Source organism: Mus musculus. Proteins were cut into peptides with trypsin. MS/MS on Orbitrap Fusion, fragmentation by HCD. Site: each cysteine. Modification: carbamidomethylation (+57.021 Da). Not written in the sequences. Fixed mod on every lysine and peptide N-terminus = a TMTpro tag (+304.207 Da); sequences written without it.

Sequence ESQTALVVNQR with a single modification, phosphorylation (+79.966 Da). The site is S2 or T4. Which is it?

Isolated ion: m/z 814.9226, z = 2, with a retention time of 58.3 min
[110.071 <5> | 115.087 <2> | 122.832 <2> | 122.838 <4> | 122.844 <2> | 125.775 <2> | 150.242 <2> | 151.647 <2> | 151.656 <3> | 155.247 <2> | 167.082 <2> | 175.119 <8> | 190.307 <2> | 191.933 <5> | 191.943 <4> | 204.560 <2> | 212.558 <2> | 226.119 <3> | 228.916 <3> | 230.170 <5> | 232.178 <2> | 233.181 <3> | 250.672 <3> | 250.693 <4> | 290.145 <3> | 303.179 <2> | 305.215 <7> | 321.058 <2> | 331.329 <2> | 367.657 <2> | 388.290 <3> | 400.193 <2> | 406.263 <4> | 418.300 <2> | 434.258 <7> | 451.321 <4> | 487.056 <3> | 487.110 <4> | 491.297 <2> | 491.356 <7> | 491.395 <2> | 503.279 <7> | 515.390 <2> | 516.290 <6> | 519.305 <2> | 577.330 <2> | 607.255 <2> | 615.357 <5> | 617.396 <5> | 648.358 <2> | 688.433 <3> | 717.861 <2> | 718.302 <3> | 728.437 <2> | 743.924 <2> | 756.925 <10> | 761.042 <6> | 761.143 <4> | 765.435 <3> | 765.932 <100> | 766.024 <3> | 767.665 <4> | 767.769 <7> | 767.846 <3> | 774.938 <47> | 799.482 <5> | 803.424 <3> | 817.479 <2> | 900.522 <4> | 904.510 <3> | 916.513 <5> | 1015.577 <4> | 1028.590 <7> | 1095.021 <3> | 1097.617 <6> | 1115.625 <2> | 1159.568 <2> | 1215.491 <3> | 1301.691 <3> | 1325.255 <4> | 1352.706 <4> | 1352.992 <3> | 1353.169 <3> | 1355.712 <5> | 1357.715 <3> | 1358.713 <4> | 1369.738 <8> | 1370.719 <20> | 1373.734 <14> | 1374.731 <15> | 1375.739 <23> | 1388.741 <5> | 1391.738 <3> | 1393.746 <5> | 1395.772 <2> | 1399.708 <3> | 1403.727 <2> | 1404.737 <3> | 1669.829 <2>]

The modified site is S2, giving ES(+79.97)QTALVVNQR. When tested against y8 at 900.522 and y9 at 1028.590, the placement at S2 holds and the placement at T4 does not.

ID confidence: 0.99
Marked peaks: {"175.119": "y1", "303.179": "y2", "305.215": "intact tag", "400.193": "y3-NH3", "406.263": "a1", "434.258": "b1", "503.279": "b2-H3PO4", "516.290": "y4", "615.357": "y5", "728.437": "y6", "765.932": "prec-H3PO4²⁺", "799.482": "y7", "803.424": "b5-H3PO4", "900.522": "y8", "916.513": "b6-H3PO4", "1015.577": "b7-H3PO4", "1028.590": "y9", "1097.617": "y10-H3PO4"}